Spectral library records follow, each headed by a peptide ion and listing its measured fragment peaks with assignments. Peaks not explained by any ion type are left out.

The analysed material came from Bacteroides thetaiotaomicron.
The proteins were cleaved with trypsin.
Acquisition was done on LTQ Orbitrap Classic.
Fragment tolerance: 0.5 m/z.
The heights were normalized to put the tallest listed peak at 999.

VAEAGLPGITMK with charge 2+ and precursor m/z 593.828
300.20; 40 b3+
353.24; 65 b4-H2O+
371.25; 126 b4+
379.34; 113 y3+
428.16; 99 b5+
508.77; 103 y10++
523.30; 79 b6-H2O+
541.30; 536 b6+
549.44; 85 y5+
550.41; 24 y5+ iso1
646.43; 999 y6+
647.46; 34 y6+ iso1
759.47; 145 y7+
808.53; 103 b9+
816.50; 522 y8+
887.58; 227 y9+
1016.55; 152 y10+
Probability correct: 99%

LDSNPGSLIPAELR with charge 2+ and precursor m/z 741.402
288.34; 32 y2+
412.18; 28 b4-H2O+
417.30; 13 y3+
430.23; 56 b4+
526.92; 57 y10++
583.77; 27 y11++
585.43; 999 y5+
586.41; 33 y5+ iso1
627.42; 23 y12++
654.40; 33 b7-NH3+
671.45; 23 b7+
698.48; 270 y6+
699.56; 10 y6+ iso1
732.46; 136 prec-H2O++
766.41; 43 b8-H2O+
767.40; 61 b8-NH3+
784.38; 85 b8+
811.60; 100 y7+
879.45; 140 b9-H2O+
880.42; 152 b9-NH3+
897.46; 342 b9+
955.59; 41 y9+
1034.66; 14 y10-H2O+
1052.66; 352 y10+
1053.77; 28 y10+ iso1
1194.53; 24 b12+
Probability correct: 99%

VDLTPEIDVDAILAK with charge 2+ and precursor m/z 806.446
331.35; 28 y3+
411.28; 47 b4-H2O+
429.25; 107 b4+
592.53; 142 y11++
643.07; 110 y12++
699.43; 29 y13++
797.49; 157 prec-H2O++
957.43; 35 y9+
1086.74; 28 y10+
1183.62; 999 y11+
1263.49; 25 b12-H2O+
1284.60; 64 y12+
Probability correct: 99%

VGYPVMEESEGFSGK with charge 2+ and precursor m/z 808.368
291.26; 51 y3+
320.21; 22 b3+
417.29; 80 b4+
438.41; 25 y4+
488.34; 25 a5+
495.29; 66 y5+
516.33; 47 b5+
624.39; 45 y6+
639.86; 42 y12-H2O++
647.27; 87 b6+
648.94; 999 y12++
711.41; 79 y7+
712.50; 17 y7+ iso1
730.54; 365 y13++
758.85; 38 y14++
776.32; 63 b7+
799.53; 37 prec-H2O++
840.51; 139 y8+
905.34; 35 b8+
951.51; 21 y9-H2O+
969.43; 200 y9+
970.53; 32 y9+ iso1
974.48; 13 b9-H2O+
992.43; 14 b9+
1100.50; 273 y10+
1101.67; 42 y10+ iso1
1103.49; 23 b10-H2O+
1121.38; 42 b10+
1178.51; 23 b11+
1199.57; 63 y11+
1296.61; 557 y12+
1325.48; 76 b12+
1326.53; 18 b12+ iso1
1412.62; 20 b13+
Probability correct: 99%